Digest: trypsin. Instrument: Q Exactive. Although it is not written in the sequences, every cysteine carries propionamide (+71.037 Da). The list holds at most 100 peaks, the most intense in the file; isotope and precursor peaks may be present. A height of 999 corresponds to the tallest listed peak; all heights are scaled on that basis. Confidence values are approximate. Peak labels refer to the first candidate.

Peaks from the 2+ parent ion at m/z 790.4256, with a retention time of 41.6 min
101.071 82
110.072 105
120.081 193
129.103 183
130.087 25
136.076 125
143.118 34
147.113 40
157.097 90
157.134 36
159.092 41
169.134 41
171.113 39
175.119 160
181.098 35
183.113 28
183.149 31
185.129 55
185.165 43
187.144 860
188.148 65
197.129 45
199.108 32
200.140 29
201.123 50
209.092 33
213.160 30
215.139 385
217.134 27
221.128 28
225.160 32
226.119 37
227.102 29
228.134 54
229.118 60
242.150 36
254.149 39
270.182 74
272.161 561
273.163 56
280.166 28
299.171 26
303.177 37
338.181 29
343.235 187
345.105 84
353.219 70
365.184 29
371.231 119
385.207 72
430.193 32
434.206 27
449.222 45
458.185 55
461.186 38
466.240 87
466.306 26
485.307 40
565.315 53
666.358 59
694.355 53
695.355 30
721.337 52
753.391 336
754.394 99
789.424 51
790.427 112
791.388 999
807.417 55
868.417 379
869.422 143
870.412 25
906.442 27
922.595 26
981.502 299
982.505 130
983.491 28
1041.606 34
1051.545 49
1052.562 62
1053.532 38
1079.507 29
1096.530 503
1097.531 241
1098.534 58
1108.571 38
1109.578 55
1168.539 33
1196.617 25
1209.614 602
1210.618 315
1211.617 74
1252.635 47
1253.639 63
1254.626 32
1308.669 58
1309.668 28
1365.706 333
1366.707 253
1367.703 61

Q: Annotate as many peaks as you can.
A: 175.119 [y1], 303.177 [y2], 466.240 [y3], 565.315 [y4], 666.358 [y5], 753.391 [y6], 868.417 [y7], 981.502 [y8], 1096.530 [y9], 1209.614 [y10], 1365.706 [y12], 215.139 [b2], 272.161 [b3], 371.231 [b4], 1079.507 [y9-NH3], 197.129 [b2-H2O], 254.149 [b3-H2O], 353.219 [b4-H2O], 466.306 [b5-H2O], 187.144 [a2], 343.235 [a4], 790.427 [p 2+], 129.103 [internal GV-CO], 143.118 [internal IG-CO], 157.097 [internal GV], 171.113 [internal IG], 183.113 [internal TV-H2O], 185.165 [internal VL-CO], 201.123 [internal TV], 213.160 [internal VL], 229.118 [internal LD], 270.182 [internal IGV], 385.207 [internal GVLD], 101.071 [Imm-Q], 136.076 [Imm-Y], 188.148 [a2 isotope], 273.163 [b3 isotope], 754.394 [y6 isotope], 869.422 [y7 isotope], 982.505 [y8 isotope], 1097.531 [y9 isotope], 1098.534 [y9 2nd isotope], 1210.618 [y10 isotope], 1211.617 [y10 2nd isotope], 1366.707 [y12 isotope], 1367.703 [y12 2nd isotope]

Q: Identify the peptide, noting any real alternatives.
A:
1. TIGVLDIDSTVYQR 0.99

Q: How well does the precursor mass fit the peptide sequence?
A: We calculate m/z 790.4199, so the error is +7.2 ppm.